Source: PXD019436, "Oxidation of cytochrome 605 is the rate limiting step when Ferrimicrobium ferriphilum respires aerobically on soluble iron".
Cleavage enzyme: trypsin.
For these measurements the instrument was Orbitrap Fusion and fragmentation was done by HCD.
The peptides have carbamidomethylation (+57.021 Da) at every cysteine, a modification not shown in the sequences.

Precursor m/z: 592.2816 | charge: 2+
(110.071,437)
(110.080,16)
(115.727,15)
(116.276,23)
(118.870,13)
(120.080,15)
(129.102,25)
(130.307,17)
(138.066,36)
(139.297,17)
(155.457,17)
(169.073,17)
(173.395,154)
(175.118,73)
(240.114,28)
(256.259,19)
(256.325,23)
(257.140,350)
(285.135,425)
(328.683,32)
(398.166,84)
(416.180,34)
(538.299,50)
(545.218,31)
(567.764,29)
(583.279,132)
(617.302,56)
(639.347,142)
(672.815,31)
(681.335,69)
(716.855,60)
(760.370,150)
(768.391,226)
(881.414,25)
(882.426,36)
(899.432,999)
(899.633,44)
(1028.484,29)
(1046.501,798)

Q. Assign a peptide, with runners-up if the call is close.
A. HFMETYSLR
Conf.: very high, 99%

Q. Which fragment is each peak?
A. 110.07 H immonium, 120.08 F immonium, 175.12 y1, 257.14 a2, 285.14 b2, 398.17 b3-H2O, 416.18 b3, 538.30 y4, 545.22 b4, 583.28 precursor-H2O^2, 639.35 y5, 768.39 y6, 881.41 y7-H2O, 899.43 y7, 1028.48 y8-H2O, 1046.50 y8

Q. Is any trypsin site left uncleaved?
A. Zero.

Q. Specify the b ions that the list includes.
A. b2, b3 and b4.

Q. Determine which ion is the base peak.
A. What appears at m/z 899.432 is y7, namely the last 7 residues (METYSLR), charge 1+.